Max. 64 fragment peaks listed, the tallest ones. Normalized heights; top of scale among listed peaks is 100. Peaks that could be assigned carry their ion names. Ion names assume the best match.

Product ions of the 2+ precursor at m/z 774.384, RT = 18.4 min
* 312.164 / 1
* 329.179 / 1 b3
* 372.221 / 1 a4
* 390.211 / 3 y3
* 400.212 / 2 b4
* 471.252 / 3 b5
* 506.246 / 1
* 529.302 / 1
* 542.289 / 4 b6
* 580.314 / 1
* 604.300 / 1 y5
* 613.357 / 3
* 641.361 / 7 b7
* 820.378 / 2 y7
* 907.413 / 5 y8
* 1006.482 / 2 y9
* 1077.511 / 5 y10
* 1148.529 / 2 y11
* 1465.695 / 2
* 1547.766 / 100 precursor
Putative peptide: KEAAAAVSSEVDSQR
Probability correct: 0.99
Lower-ranked matches: none
Intensity explained: 94%
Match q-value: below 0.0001
From protein: Flagellar hook-associated protein 1 (flaN, A0A0H3C503)
Organism: Caulobacter vibrioides
Residues the ladder does not order: K1-A3, S9-E10, V11-D12, S13-R15

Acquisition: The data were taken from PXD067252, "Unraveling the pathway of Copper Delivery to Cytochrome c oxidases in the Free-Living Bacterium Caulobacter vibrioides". Organism: Caulobacter vibrioides NA1000. Recorded for this sample: strain: NA1000; material: whole cells. Enzyme: trypsin. Analysis was carried out on timsTOF Pro.